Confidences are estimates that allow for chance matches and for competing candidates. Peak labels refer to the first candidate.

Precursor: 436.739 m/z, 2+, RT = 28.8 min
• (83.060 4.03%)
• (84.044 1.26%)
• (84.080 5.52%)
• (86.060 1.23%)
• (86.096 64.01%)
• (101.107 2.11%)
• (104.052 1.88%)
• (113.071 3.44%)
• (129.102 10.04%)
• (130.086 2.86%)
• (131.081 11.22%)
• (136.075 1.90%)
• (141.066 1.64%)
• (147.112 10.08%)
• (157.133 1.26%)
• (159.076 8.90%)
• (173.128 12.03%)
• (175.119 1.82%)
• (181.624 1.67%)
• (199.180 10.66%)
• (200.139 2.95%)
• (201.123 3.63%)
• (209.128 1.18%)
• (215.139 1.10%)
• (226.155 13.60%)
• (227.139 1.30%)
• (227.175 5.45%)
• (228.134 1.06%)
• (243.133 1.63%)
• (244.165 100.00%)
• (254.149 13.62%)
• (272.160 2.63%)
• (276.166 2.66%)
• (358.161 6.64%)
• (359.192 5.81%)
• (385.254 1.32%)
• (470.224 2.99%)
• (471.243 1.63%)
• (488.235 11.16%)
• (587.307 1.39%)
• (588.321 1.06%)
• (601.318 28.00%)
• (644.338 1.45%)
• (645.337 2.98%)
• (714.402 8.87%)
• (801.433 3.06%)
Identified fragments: E-H2O immonium = 84.044, K-NH3 immonium = 84.080, L/I immonium = 86.096, K immonium = 101.107, y1-H2O = 129.102, y1-NH3 = 130.086, a2 = 131.081, b2-H2O = 141.066, y1 = 147.112, b2 = 159.076, int. SI-CO = 173.128, int. II-CO = 199.180, int. SI = 201.123, int. IE-CO = 215.139, y2-H2O = 226.155, y2-NH3 = 227.139, int. II = 227.175, int. IE = 243.133, y2 = 244.165, b3-H2O = 254.149, b3 = 272.160, int. IED = 358.161, y3 = 359.192, y4-H2O = 470.224, int. IIED = 471.243, y4 = 488.235, y5 = 601.318, y6 = 714.402, y7 = 801.433
Potential peptides:
  ASIIEDPK [99%]
Modifications: none
Chemical formula: C38H65N9O14
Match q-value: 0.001
Peptide ends: one end was not made by the enzyme

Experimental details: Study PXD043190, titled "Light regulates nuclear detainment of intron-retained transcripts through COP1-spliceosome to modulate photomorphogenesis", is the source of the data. Sampled organism(s): Arabidopsis thaliana. Cleavage enzyme: trypsin. Peptides were fragmented with HCD and the spectra were recorded on Orbitrap Fusion.